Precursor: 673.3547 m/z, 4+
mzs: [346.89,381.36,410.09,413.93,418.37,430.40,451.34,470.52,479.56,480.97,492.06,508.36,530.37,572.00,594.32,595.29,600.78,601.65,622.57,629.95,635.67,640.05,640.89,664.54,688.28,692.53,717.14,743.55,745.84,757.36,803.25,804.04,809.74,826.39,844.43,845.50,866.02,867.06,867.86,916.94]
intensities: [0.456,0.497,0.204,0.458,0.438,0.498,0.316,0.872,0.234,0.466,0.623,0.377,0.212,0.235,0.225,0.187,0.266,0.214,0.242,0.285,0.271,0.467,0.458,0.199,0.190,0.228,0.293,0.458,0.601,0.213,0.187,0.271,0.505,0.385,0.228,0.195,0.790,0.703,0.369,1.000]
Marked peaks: 451.34 y1, 508.36 y2, 692.53 y4, 346.89 y4^2+, 430.40 y5^2+, 530.37 y7^2+, 594.32 y8^2+, 629.95 y9^2+, 745.84 y11^2+, 803.25 y12^2+, 418.37 b1, 757.36 b4, 844.43 b5, 479.56 b6^2+, 717.14 b10^2+, 866.02 b13^2+, 916.94 b14^2+, 743.55 b11-H2O^2+
Sequences that fit:
  [TMTpro]-IPEISIQDMTAQVTS[Phospho]PSGK[TMTpro] (0.95)
Mods: a TMTpro tag on the N-terminus, phosphorylation on S15 and a TMTpro tag on K19 | Calculated monoisotopic mass: 2689.3895 Da | Error: +0.1 ppm | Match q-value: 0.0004 | From protein: Filamin-A (Flna, Q8BTM8) | Protein positions: 2166-2184 | Residues the ladder does not order: P2-I4, M9-T10, P16-S17

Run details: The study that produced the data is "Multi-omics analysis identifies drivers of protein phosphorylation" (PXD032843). Sample from Mus musculus. Conditions of this sample: strain: Collaborative Cross strains (mixed in multiplex); material: kidney; treatment: fasted 6 hours; extract: Fe-NTA phosphopeptide enrichment; multiplexed samples: male and female mice of 58 Collaborative Cross strains plus pooled reference. Protease: trypsin. Fragmentation was carried out by CID. MS2 resolution: low (0.5 m/z tolerance).